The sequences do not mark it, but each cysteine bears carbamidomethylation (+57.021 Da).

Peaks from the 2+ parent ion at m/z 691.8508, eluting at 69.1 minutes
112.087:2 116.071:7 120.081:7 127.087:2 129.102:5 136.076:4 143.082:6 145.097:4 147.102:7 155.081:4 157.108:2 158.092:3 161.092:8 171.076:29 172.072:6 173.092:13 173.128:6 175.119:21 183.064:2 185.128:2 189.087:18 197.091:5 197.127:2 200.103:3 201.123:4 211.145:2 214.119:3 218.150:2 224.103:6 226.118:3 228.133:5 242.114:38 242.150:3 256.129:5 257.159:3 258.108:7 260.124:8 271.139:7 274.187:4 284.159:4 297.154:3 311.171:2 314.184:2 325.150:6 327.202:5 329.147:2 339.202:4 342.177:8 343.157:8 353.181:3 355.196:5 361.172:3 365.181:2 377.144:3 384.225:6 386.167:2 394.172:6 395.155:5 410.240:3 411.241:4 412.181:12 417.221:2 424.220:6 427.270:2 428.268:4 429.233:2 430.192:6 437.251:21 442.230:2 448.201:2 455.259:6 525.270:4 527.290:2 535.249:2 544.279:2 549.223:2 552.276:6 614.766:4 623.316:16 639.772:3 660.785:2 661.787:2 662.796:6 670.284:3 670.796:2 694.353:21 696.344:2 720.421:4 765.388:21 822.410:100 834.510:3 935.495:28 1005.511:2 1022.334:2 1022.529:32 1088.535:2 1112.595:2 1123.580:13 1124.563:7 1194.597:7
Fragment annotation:
175.119,y1
274.187,y2
437.251,y3
552.276,y4
623.316,y5
694.353,y6
765.388,y7
822.410,y8
935.495,y9
1022.529,y10
1123.580,y11
189.087,b2
260.124,b3
361.172,b4
448.201,b5
157.108,y1-H2O
158.092,y1-NH3
257.159,y2-NH3
535.249,y4-NH3
1005.511,y10-NH3
171.076,b2-H2O
242.114,b3-H2O
343.157,b4-H2O
430.192,b5-H2O
161.092,a2
143.082,int(AA)
145.097,int(TA-CO)
155.081,int(TA-H2O)
173.092,int(TA)
173.128,int(SL-CO)
200.103,int(GAA)
201.123,int(SL)
214.119,int(AAA)
242.150,int(LGA)
258.108,int(AAD)
271.139,int(GAAA)
329.147,int(AAAD)
112.087,imm. R-NH3
136.076,imm. Y
Putative peptide: STATSLGAAADYVR, probability 99%
PTMs: none | Elemental formula: C58H95N17O22 | Monoisotopic mass: 1381.6838 Da | Intensity explained: 67% | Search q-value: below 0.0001 | From protein: Kinesin motor domain-containing protein (CHLRE_12g546100v5, A0A2K3D6I6) | Residues: 214-227 | Measured neutral mass: 1381.687 Da | Stretches of unproven order: S1-T2

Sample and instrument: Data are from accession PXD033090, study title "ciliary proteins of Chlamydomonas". The material is from Chlamydomonas reinhardtii. Conditions of this sample: strain: 21gr (CC-1690, mt+); genotype: wild type; material: cilia. The digest was prepared with trypsin. Precursors were fragmented using HCD; instrument: Q Exactive HF.